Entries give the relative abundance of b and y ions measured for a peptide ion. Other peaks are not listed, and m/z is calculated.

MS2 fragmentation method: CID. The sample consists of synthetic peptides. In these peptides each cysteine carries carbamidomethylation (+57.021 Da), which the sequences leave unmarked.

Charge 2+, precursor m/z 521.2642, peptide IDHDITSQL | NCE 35
<peak mz="229.118" i="23"/> [b2]
<peak mz="260.160" i="128"/> [y2]
<peak mz="347.193" i="151"/> [y3]
<peak mz="348.172" i="46"/> [b6 2+]
<peak mz="366.177" i="23"/> [b3]
<peak mz="391.688" i="81"/> [b7 2+]
<peak mz="407.209" i="12"/> [y7 2+]
<peak mz="448.240" i="279"/> [y4]
<peak mz="455.717" i="999"/> [b8 2+]
<peak mz="464.722" i="93"/> [y8 2+]
<peak mz="481.204" i="81"/> [b4]
<peak mz="594.288" i="418"/> [b5]
<peak mz="676.351" i="12"/> [y6]
<peak mz="695.336" i="441"/> [b6]
<peak mz="782.368" i="267"/> [b7]
<peak mz="910.427" i="349"/> [b8]
<peak mz="928.437" i="23"/> [y8]

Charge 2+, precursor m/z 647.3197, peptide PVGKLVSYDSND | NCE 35
<peak mz="197.128" i="74"/> [b2]
<peak mz="248.088" i="86"/> [y2]
<peak mz="254.150" i="25"/> [b3]
<peak mz="335.120" i="99"/> [y3]
<peak mz="341.218" i="12"/> [b7 2+]
<peak mz="382.245" i="173"/> [b4]
<peak mz="450.147" i="247"/> [y4]
<peak mz="480.263" i="136"/> [b9 2+]
<peak mz="495.329" i="160"/> [b5]
<peak mz="523.779" i="86"/> [b10 2+]
<peak mz="549.259" i="62"/> [y10 2+]
<peak mz="580.801" i="370"/> [b11 2+]
<peak mz="594.397" i="999"/> [b6]
<peak mz="598.793" i="86"/> [y11 2+]
<peak mz="613.210" i="210"/> [y5]
<peak mz="681.429" i="234"/> [b7]
<peak mz="700.242" i="493"/> [y6]
<peak mz="799.310" i="222"/> [y7]
<peak mz="844.493" i="777"/> [b8]
<peak mz="912.395" i="99"/> [y8]
<peak mz="959.520" i="407"/> [b9]
<peak mz="1040.490" i="25"/> [y9]
<peak mz="1046.552" i="136"/> [b10]
<peak mz="1097.511" i="679"/> [y10]
<peak mz="1196.579" i="74"/> [y11]

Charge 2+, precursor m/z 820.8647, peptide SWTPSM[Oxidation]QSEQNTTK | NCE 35
<peak mz="274.119" i="30"/> [b2]
<peak mz="349.208" i="10"/> [y3]
<peak mz="375.166" i="20"/> [b3]
<peak mz="591.310" i="30"/> [y5]
<peak mz="633.785" i="999"/> [y11 2+]
<peak mz="684.309" i="739"/> [y12 2+]
<peak mz="706.286" i="10"/> [b6]
<peak mz="720.352" i="10"/> [y6]
<peak mz="777.349" i="50"/> [y13 2+]
<peak mz="807.384" i="40"/> [y7]
<peak mz="935.443" i="50"/> [y8]
<peak mz="1050.420" i="20"/> [b9]
<peak mz="1082.478" i="20"/> [y9]
<peak mz="1169.510" i="20"/> [y10]
<peak mz="1178.478" i="10"/> [b10]
<peak mz="1266.563" i="290"/> [y11]
<peak mz="1292.521" i="20"/> [b11]
<peak mz="1367.611" i="40"/> [y12]
<peak mz="1494.617" i="20"/> [b13]

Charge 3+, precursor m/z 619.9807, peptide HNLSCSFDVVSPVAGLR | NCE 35
<peak mz="288.203" i="11"/> [y2]
<peak mz="306.695" i="112"/> [y6 2+]
<peak mz="345.224" i="67"/> [y3]
<peak mz="350.211" i="123"/> [y7 2+]
<peak mz="365.193" i="22"/> [b3]
<peak mz="399.745" i="45"/> [y8 2+]
<peak mz="416.262" i="67"/> [y4]
<peak mz="423.682" i="22"/> [b7 2+]
<peak mz="449.279" i="45"/> [y9 2+]
<peak mz="452.225" i="11"/> [b4]
<peak mz="481.195" i="112"/> [b8 2+]
<peak mz="506.793" i="67"/> [y10 2+]
<peak mz="515.330" i="45"/> [y5]
<peak mz="530.729" i="505"/> [b9 2+]
<peak mz="580.327" i="999"/> [y11 2+]
<peak mz="612.383" i="427"/> [y6]
<peak mz="672.306" i="11"/> [b12 2+]
<peak mz="699.415" i="808"/> [y7]
<peak mz="703.858" i="11"/> [y13 2+]
<peak mz="721.840" i="56"/> [b13 2+]
<peak mz="757.359" i="90"/> [b14 2+]
<peak mz="785.870" i="45"/> [b15 2+]
<peak mz="798.483" i="640"/> [y8]
<peak mz="842.412" i="112"/> [b16 2+]
<peak mz="846.356" i="34"/> [b7]
<peak mz="897.552" i="34"/> [y9]
<peak mz="961.383" i="168"/> [b8]
<peak mz="1012.579" i="45"/> [y10]
<peak mz="1060.452" i="157"/> [b9]
<peak mz="1159.647" i="67"/> [y11]
<peak mz="1246.679" i="22"/> [y12]

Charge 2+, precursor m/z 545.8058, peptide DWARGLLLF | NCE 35
<peak mz="166.086" i="90"/> [y1]
<peak mz="279.170" i="160"/> [y2]
<peak mz="302.114" i="40"/> [b2]
<peak mz="392.254" i="60"/> [y3]
<peak mz="406.724" i="60"/> [b7 2+]
<peak mz="463.266" i="999"/> [b8 2+]
<peak mz="529.252" i="30"/> [b4]
<peak mz="699.357" i="110"/> [b6]
<peak mz="718.461" i="20"/> [y6]
<peak mz="789.498" i="80"/> [y7]
<peak mz="812.441" i="270"/> [b7]
<peak mz="925.525" i="340"/> [b8]

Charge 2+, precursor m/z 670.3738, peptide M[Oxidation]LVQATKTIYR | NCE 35
<peak mz="261.127" i="200"/> [b2]
<peak mz="338.182" i="133"/> [y2]
<peak mz="360.195" i="400"/> [b3]
<peak mz="451.266" i="133"/> [y3]
<peak mz="490.780" i="133"/> [y8 2+]
<peak mz="540.314" i="533"/> [y9 2+]
<peak mz="552.314" i="333"/> [y4]
<peak mz="559.291" i="67"/> [b5]
<peak mz="660.339" i="67"/> [b6]
<peak mz="680.409" i="133"/> [y5]
<peak mz="781.457" i="400"/> [y6]
<peak mz="852.494" i="599"/> [y7]
<peak mz="980.552" i="999"/> [y8]
<peak mz="1079.621" i="266"/> [y9]

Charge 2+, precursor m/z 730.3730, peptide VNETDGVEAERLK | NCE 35
<peak mz="214.119" i="40"/> [b2]
<peak mz="260.197" i="20"/> [y2]
<peak mz="343.161" i="80"/> [b3]
<peak mz="416.298" i="150"/> [y3]
<peak mz="422.748" i="10"/> [y7 2+]
<peak mz="444.209" i="40"/> [b4]
<peak mz="451.259" i="50"/> [y8 2+]
<peak mz="508.772" i="20"/> [y9 2+]
<peak mz="545.341" i="120"/> [y4]
<peak mz="559.236" i="400"/> [b5]
<peak mz="600.778" i="60"/> [b11 2+]
<peak mz="616.257" i="410"/> [b6]
<peak mz="623.817" i="180"/> [y11 2+]
<peak mz="657.320" i="20"/> [b12 2+]
<peak mz="680.839" i="320"/> [y12 2+]
<peak mz="715.326" i="70"/> [b7]
<peak mz="745.420" i="470"/> [y6]
<peak mz="844.489" i="140"/> [y7]
<peak mz="901.510" i="999"/> [y8]
<peak mz="915.405" i="30"/> [b9]
<peak mz="1016.537" i="270"/> [y9]
<peak mz="1044.448" i="50"/> [b10]
<peak mz="1117.585" i="250"/> [y10]
<peak mz="1200.549" i="200"/> [b11]
<peak mz="1246.627" i="100"/> [y11]
<peak mz="1313.633" i="110"/> [b12]

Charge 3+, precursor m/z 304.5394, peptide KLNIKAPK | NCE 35
<peak mz="299.208" i="999"/> [b5 2+]
<peak mz="315.203" i="10"/> [y3]
<peak mz="383.253" i="20"/> [b7 2+]
<peak mz="392.258" i="40"/> [y7 2+]

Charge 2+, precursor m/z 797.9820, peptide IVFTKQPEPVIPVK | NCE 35
<peak mz="343.234" i="360"/> [y3]
<peak mz="360.228" i="40"/> [b3]
<peak mz="391.245" i="130"/> [y7 2+]
<peak mz="456.318" i="60"/> [y4]
<peak mz="461.276" i="110"/> [b4]
<peak mz="567.848" i="50"/> [y10 2+]
<peak mz="570.327" i="10"/> [b10 2+]
<peak mz="589.371" i="130"/> [b5]
<peak mz="618.372" i="80"/> [y11 2+]
<peak mz="652.439" i="170"/> [y6]
<peak mz="675.395" i="20"/> [b12 2+]
<peak mz="691.906" i="360"/> [y12 2+]
<peak mz="717.429" i="519"/> [b6]
<peak mz="741.440" i="80"/> [y13 2+]
<peak mz="781.482" i="50"/> [y7]
<peak mz="814.482" i="10"/> [b7]
<peak mz="878.535" i="999"/> [y8]
<peak mz="943.525" i="100"/> [b8]
<peak mz="1006.593" i="290"/> [y9]
<peak mz="1040.578" i="60"/> [b9]
<peak mz="1134.688" i="100"/> [y10]
<peak mz="1139.646" i="50"/> [b10]
<peak mz="1235.736" i="80"/> [y11]
<peak mz="1252.730" i="450"/> [b11]
<peak mz="1382.804" i="40"/> [y12]
<peak mz="1448.851" i="20"/> [b13]

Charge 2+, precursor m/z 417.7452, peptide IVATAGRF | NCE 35
<peak mz="166.086" i="10"/> [y1]
<peak mz="213.160" i="390"/> [b2]
<peak mz="284.197" i="80"/> [b3]
<peak mz="311.669" i="20"/> [y6 2+]
<peak mz="335.206" i="30"/> [b7 2+]
<peak mz="361.203" i="20"/> [y7 2+]
<peak mz="379.209" i="140"/> [y3]
<peak mz="385.245" i="70"/> [b4]
<peak mz="450.246" i="110"/> [y4]
<peak mz="456.282" i="70"/> [b5]
<peak mz="551.294" i="150"/> [y5]
<peak mz="622.331" i="999"/> [y6]
<peak mz="669.404" i="30"/> [b7]
<peak mz="721.399" i="20"/> [y7]

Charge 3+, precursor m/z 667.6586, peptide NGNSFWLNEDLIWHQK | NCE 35
<peak mz="275.171" i="20"/> [y2]
<peak mz="286.115" i="40"/> [b3]
<peak mz="356.200" i="100"/> [y5 2+]
<peak mz="373.147" i="50"/> [b4]
<peak mz="412.230" i="50"/> [y3]
<peak mz="412.742" i="30"/> [y6 2+]
<peak mz="470.256" i="40"/> [y7 2+]
<peak mz="520.215" i="30"/> [b5]
<peak mz="534.777" i="20"/> [y8 2+]
<peak mz="591.799" i="180"/> [y9 2+]
<peak mz="598.310" i="90"/> [y4]
<peak mz="648.341" i="440"/> [y10 2+]
<peak mz="706.294" i="10"/> [b6]
<peak mz="711.394" i="40"/> [y5]
<peak mz="741.380" i="999"/> [y11 2+]
<peak mz="814.915" i="819"/> [y12 2+]
<peak mz="819.378" i="10"/> [b7]
<peak mz="824.478" i="20"/> [y6]
<peak mz="858.431" i="949"/> [y13 2+]
<peak mz="863.902" i="20"/> [b14 2+]
<peak mz="915.452" i="470"/> [y14 2+]
<peak mz="927.932" i="20"/> [b15 2+]
<peak mz="933.421" i="10"/> [b8]
<peak mz="939.505" i="40"/> [y7]
<peak mz="943.963" i="220"/> [y15 2+]

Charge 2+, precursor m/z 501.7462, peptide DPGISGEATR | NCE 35
<peak mz="175.119" i="10"/> [y1]
<peak mz="213.087" i="70"/> [b2]
<peak mz="270.108" i="200"/> [b3]
<peak mz="276.167" i="30"/> [y2]
<peak mz="347.204" i="40"/> [y3]
<peak mz="383.193" i="320"/> [b4]
<peak mz="395.706" i="20"/> [y8 2+]
<peak mz="444.233" i="110"/> [y9 2+]
<peak mz="470.225" i="190"/> [b5]
<peak mz="476.246" i="50"/> [y4]
<peak mz="527.246" i="20"/> [b6]
<peak mz="533.268" i="200"/> [y5]
<peak mz="620.300" i="999"/> [y6]
<peak mz="656.289" i="20"/> [b7]
<peak mz="727.326" i="20"/> [b8]
<peak mz="733.384" i="50"/> [y7]
<peak mz="790.405" i="70"/> [y8]
<peak mz="828.373" i="10"/> [b9]

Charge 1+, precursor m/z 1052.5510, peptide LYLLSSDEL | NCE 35
<peak mz="390.239" i="140"/> [b3]
<peak mz="463.203" i="10"/> [y4]
<peak mz="503.323" i="110"/> [b4]
<peak mz="550.235" i="140"/> [y5]
<peak mz="590.355" i="120"/> [b5]
<peak mz="663.320" i="270"/> [y6]
<peak mz="677.387" i="120"/> [b6]
<peak mz="776.404" i="320"/> [y7]
<peak mz="792.414" i="420"/> [b7]
<peak mz="921.456" i="999"/> [b8]
<peak mz="939.467" i="60"/> [y8]

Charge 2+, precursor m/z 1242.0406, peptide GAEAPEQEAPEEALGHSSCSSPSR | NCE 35
<peak mz="359.204" i="20"/> [y3]
<peak mz="426.198" i="20"/> [b5]
<peak mz="446.236" i="30"/> [y4]
<peak mz="533.268" i="40"/> [y5]
<peak mz="555.241" i="120"/> [b6]
<peak mz="683.299" i="40"/> [b7]
<peak mz="693.298" i="60"/> [y6]
<peak mz="780.331" i="160"/> [y7]
<peak mz="800.855" i="40"/> [y15 2+]
<peak mz="812.342" i="110"/> [b8]
<peak mz="836.373" i="30"/> [y16 2+]
<peak mz="852.379" i="20"/> [b17 2+]
<peak mz="867.362" i="460"/> [y8]
<peak mz="883.379" i="160"/> [b9]
<peak mz="964.924" i="70"/> [y18 2+]
<peak mz="980.432" i="10"/> [b10]
<peak mz="1004.421" i="190"/> [y9]
<peak mz="1029.445" i="30"/> [y19 2+]
<peak mz="1061.443" i="629"/> [y10]
<peak mz="1062.942" i="270"/> [b21 2+]
<peak mz="1077.971" i="809"/> [y20 2+]
<peak mz="1109.475" i="40"/> [b11]
<peak mz="1113.490" i="350"/> [y21 2+]
<peak mz="1174.527" i="270"/> [y11]
<peak mz="1178.011" i="70"/> [y22 2+]
<peak mz="1213.530" i="20"/> [y23 2+]
<peak mz="1245.564" i="40"/> [y12]
<peak mz="1309.554" i="30"/> [b13]
<peak mz="1374.607" i="160"/> [y13]
<peak mz="1422.638" i="90"/> [b14]
<peak mz="1479.660" i="40"/> [b15]
<peak mz="1503.649" i="40"/> [y14]
<peak mz="1600.702" i="999"/> [y15]
<peak mz="1616.719" i="240"/> [b16]
<peak mz="1671.739" i="380"/> [y16]
<peak mz="1703.751" i="70"/> [b17]
<peak mz="1800.782" i="80"/> [y17]
<peak mz="1928.840" i="20"/> [y18]
<peak mz="1950.813" i="20"/> [b19]